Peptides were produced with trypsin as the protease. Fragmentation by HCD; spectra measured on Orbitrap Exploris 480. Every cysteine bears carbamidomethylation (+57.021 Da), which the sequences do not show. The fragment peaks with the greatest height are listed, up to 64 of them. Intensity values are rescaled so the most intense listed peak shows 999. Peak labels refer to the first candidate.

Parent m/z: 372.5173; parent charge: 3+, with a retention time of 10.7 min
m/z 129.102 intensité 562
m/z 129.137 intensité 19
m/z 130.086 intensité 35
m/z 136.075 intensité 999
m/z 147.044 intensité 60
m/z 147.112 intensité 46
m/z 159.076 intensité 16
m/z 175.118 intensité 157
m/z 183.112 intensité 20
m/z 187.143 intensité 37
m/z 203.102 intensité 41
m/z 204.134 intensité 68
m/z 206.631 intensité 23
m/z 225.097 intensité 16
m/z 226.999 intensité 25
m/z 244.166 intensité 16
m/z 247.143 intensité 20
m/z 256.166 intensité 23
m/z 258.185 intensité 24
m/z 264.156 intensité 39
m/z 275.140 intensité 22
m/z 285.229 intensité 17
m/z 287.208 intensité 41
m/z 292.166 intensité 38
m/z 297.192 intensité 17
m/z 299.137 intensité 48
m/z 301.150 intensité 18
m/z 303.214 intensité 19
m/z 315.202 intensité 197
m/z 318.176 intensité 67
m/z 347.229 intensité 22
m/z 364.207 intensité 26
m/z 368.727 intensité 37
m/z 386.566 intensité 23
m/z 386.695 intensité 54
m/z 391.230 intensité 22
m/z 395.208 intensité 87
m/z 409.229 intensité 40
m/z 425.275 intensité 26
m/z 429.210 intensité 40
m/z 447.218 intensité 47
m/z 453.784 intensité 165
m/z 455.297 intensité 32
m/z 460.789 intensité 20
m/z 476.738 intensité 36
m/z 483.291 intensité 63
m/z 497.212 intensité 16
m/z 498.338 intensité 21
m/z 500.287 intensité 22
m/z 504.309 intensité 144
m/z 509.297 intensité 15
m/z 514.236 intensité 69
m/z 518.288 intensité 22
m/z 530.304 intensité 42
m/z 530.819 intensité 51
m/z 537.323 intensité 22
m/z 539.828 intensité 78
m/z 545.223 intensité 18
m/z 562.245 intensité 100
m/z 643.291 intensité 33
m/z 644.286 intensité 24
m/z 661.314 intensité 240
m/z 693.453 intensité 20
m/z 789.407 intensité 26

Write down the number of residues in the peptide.
A total of 9 residues.

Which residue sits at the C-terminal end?
It is lysine (K).

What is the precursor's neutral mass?
1114.530 Da; that is (m/z − 1.00728) times 3.

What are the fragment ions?
129.102 is y1-H2O, 130.086 is y1-NH3, 136.075 is Imm-Y, 147.112 is y1, 204.134 is y2, 292.166 is internal YK, 299.137 is a2, 301.150 is y3-NH3, 318.176 is y3, 386.695 is y7-NH3^2+, 391.230 is internal YKV, 395.208 is y7^2+, 429.210 is y4-H2O, 447.218 is y4, 476.738 is y8^2+, 545.223 is y5-NH3, 562.245 is y5, 644.286 is y6-NH3, 661.314 is y6, 789.407 is y7

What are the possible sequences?
YYKVDENGK (prob. 0.99)